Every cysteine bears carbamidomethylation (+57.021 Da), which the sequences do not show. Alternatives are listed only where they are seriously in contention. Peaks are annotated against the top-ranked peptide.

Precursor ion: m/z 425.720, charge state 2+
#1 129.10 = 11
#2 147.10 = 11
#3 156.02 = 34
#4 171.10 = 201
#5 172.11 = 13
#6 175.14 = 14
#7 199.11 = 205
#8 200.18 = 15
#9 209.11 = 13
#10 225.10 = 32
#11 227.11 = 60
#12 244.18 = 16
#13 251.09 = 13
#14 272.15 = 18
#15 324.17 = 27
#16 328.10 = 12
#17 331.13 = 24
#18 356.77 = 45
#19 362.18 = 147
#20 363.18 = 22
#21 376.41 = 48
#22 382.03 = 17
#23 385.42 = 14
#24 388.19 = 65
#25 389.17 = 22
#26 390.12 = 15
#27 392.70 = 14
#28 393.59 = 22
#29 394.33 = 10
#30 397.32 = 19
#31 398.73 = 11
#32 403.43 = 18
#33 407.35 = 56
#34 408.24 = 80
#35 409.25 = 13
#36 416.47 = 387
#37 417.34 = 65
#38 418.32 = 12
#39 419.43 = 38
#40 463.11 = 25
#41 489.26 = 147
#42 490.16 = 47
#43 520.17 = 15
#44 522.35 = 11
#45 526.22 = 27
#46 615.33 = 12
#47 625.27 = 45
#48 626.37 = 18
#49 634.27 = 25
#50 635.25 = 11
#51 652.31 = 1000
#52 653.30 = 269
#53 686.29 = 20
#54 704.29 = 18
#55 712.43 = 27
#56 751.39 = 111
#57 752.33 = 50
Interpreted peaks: {"y(3) +PSK": 331.13, "y(4) +G": 388.19, "y(5) +T": 489.26, "y(6) +M[Dioxidation]": 652.31, "y(7) +V": 751.39, "y(7)²⁺": 376.41, "b(2) +VV": 199.11, "b(3) +M[Dioxidation]": 362.18, "b(4) +T": 463.11, "y(6)-H2O": 634.27, "b(7)-H2O": 686.29, "a(2)": 171.10, "precursor-H2O²⁺": 416.47, "b(3) 13C": 363.18, "y(4) 13C": 389.17, "y(5) 13C": 490.16, "y(6) 13C": 653.30, "y(7) 13C": 752.33}
Best candidate: VVM[Dioxidation]TGPSK (prob. 90%)
PTMs: dioxidation on M3; Monoisotopic mass: 849.4266 Da; Cleavages seen: 5 of 7; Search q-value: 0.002; Source protein: Glyceraldehyde-3-phosphate dehydrogenase A (gapA, P0A9B4); Taxon: Escherichia coli; Observed mass: 849.425 Da; Residues the ladder does not order: P6-K8

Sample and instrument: Derived from Escherichia coli. The study asks how formylation or acetylation of initiator methionines affects their oxidation and their enzymatic reduction by methionine sulfoxide reductases. These two runs appear to be in vitro assays of a formylated MobB N-terminal substrate reduced by MsrA or by MsrB. Conditions of this sample: method: C18 nanoLC, Orbitrap Fusion Lumos, positive mode, DDA CID. The digest was prepared with trypsin. Fragmentation used: CID. The fragment scans are low resolution (about ±0.5 m/z).